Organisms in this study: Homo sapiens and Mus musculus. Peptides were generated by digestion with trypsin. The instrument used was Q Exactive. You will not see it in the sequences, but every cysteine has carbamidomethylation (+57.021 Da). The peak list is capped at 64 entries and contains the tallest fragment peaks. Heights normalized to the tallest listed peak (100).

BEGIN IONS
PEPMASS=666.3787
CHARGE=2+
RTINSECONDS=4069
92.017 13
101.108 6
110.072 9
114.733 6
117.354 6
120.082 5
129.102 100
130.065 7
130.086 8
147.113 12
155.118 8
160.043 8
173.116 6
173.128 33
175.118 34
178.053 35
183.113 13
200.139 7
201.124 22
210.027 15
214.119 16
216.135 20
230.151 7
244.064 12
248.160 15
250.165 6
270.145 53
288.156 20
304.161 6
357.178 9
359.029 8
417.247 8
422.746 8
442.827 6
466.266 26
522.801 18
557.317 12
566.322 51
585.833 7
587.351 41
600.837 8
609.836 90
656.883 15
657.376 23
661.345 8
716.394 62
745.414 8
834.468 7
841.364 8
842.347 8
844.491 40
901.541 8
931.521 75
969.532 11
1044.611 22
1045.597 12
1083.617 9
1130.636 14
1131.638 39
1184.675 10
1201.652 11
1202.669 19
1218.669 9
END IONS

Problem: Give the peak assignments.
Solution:
| m/z | ion |
|---|---|
| 175.12 | y(1) |
| 304.16 | y(2) |
| 417.25 | y(3) |
| 587.35 | y(5) |
| 716.39 | y(6) |
| 844.49 | y(7) |
| 422.75 | y(7)++ |
| 931.52 | y(8) |
| 466.27 | y(8)++ |
| 1044.61 | y(9) |
| 522.80 | y(9)++ |
| 1131.64 | y(10) |
| 566.32 | y(10)++ |
| 1218.67 | y(11) |
| 609.84 | y(11)++ |
| 201.12 | b(2) |
| 288.16 | b(3) |
| 745.41 | b(7) |
| 557.32 | y(10)-H2O++ |
| 1201.65 | y(11)-NH3 |
| 600.84 | y(11)-H2O++ |
| 183.11 | b(2)-H2O |
| 270.15 | b(3)-H2O |
| 173.13 | a(2) |
| 657.38 | parent-H2O++ |
| 216.14 | int SK |
| 101.11 | immonium K |

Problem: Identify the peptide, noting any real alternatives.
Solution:
1) ISSLSKEGLIER (0.99)

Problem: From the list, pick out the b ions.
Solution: b2, b3 and b7.

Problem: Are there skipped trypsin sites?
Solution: The peptide has 1, after K6.

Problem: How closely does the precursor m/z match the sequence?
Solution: We calculate m/z 666.3801, so the error is -2.1 ppm.